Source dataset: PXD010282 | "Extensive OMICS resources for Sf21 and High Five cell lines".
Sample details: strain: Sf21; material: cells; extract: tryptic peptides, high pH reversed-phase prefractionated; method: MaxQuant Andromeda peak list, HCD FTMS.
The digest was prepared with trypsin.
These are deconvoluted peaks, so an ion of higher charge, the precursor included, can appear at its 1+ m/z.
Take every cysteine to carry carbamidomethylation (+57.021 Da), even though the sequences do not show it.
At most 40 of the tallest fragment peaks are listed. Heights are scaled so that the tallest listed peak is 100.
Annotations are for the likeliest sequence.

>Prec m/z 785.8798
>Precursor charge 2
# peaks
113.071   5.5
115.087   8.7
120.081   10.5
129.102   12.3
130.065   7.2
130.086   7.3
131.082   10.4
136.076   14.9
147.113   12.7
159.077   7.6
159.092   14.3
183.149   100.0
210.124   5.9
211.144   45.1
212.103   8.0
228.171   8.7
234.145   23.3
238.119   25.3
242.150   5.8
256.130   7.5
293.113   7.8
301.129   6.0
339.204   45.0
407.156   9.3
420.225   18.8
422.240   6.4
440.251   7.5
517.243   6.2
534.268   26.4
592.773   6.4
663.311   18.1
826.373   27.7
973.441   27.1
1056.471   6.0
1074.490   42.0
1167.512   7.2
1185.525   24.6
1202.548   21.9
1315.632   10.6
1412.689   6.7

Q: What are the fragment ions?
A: 120.08 (Imm-F), 129.10 (y1-H2O), 130.09 (y1-NH3), 131.08 (a2), 136.08 (Imm-Y), 147.11 (y1), 159.08 (b2), 159.09 (Imm-W), 183.15 (internal PL-CO), 211.14 (internal PL), 234.15 (y2), 238.12 (b3-H2O), 242.15 (internal LQ), 256.13 (b3), 293.11 (internal YE), 301.13 (internal NW), 339.20 (internal PLQ), 407.16 (internal YEN), 420.23 (y3), 440.25 (internal TPLQ), 517.24 (y4-NH3), 534.27 (y4), 592.77 (y9-H2O++), 663.31 (y5), 826.37 (y6), 973.44 (y7), 1056.47 (y8-H2O), 1074.49 (y8), 1185.53 (y9-NH3), 1202.55 (y9), 1315.63 (y10), 1412.69 (y11)

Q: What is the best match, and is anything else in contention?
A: GTPLQTFYENWSK
Chance of being right: 99%
Also possible: none found

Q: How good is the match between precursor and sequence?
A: A theoretical m/z of 785.8805 puts the error at -0.8 ppm.